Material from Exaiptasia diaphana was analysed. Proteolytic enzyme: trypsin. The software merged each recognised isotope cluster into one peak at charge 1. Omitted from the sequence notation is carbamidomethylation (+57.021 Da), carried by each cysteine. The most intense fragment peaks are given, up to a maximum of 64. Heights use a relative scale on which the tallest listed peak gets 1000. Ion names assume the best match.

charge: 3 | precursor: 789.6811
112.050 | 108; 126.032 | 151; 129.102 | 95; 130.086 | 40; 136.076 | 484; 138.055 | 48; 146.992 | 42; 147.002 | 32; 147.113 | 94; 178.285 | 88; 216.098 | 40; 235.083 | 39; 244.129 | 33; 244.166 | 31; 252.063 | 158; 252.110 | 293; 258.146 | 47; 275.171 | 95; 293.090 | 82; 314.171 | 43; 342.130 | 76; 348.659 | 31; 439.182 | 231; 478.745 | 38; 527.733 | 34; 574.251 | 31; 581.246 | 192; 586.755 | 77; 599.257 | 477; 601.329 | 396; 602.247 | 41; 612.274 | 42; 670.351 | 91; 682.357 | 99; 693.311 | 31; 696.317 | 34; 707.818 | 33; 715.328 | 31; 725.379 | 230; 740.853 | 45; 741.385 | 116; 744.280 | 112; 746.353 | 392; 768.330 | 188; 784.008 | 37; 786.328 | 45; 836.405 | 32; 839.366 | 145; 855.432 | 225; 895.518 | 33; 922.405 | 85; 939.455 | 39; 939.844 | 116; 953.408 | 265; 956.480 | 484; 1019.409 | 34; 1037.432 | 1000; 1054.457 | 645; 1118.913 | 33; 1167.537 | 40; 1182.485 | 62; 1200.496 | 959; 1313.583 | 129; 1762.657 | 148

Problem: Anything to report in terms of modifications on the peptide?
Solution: Modified: yes (phosphorylation on S15).

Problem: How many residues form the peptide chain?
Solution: The peptide has 20 residues.

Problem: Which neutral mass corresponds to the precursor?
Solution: Subtract 1.00728 from the m/z and multiply the result by 3: 2366.021 Da.

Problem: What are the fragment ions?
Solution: y1 +K = 147.113, y2 +Q = 275.171, y5 +PTQ = 601.329, y6 +S[+79.9663] = 768.330, y7 +A = 839.366, y8 +N = 953.408, y9 +T = 1054.457, y9 2+ = 527.733, y10 +I = 1167.537, b2 +NH = 252.110, b5 +PSY = 599.257, b6 +P = 696.317, b6 2+ = 348.659, b8 +PE = 922.405, b9 +D = 1037.432, b10 +Y = 1200.496, b11 +I = 1313.583, b12 2+ +T = 707.818, y1-H2O = 129.102, y1-NH3 = 130.086, y2-NH3 = 258.146, y4-NH3 2+ = 244.129, y6-H3PO4 = 670.351, y7-H3PO4 = 741.385, y8-H3PO4 = 855.432, y9-H3PO4 = 956.480, y9-H3PO4 2+ = 478.745, b2-NH3 = 235.083, b5-H2O = 581.246, b10-H2O = 1182.485, parent-NH3 3+ = 784.008, TN internal = 216.098, PED internal = 342.130, PPED internal = 439.182, PPEDY internal = 602.247, PPEDYI internal = 715.328, imm(Y) = 136.076

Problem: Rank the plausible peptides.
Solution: {"NHPSYPPEDYITNAS[+79.9663]PTQQK": "99%"}

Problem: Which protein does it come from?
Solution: SH3 domain-containing protein (A0A913XSZ7), residues 131 to 150.

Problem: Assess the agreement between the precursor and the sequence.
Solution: The error is -0.1 ppm, given a calculated m/z of 789.6811.

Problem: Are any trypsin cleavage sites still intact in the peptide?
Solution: Zero missed sites.

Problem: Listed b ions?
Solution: b2, b5, b6, b8, b9, b10, b11 and b12.